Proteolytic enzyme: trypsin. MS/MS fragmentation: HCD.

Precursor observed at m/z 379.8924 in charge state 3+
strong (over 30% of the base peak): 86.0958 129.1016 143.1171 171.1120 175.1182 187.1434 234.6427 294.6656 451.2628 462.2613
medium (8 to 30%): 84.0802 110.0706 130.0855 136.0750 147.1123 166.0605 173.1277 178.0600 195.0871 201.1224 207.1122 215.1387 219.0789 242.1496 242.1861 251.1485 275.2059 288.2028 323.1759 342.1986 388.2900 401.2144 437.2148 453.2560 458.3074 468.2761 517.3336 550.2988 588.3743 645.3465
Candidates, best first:
1. IHEGLAEIKK (0.99)
Chemical formula: C51H88N14O15 | Calculated monoisotopic mass: 1136.6554 Da | Bonds covered: 8 of 9 | Precursor neutral mass: 1136.655 Da | Residues the ladder does not order: E3-G4
Fragment ions: 84.0802 -> imm K-NH3 | 86.0958 -> imm L/I | 110.0706 -> imm H | 129.1016 -> y1-H2O | 130.0855 -> y1-NH3 | 147.1123 -> y1 | 242.1496 -> GLA internal | 251.1485 -> b2 | 275.2059 -> y2 | 342.1986 -> y9 3+ | 388.2900 -> y3 | 437.2148 -> b4 | 517.3336 -> y4 | 550.2988 -> b5 | 588.3743 -> y5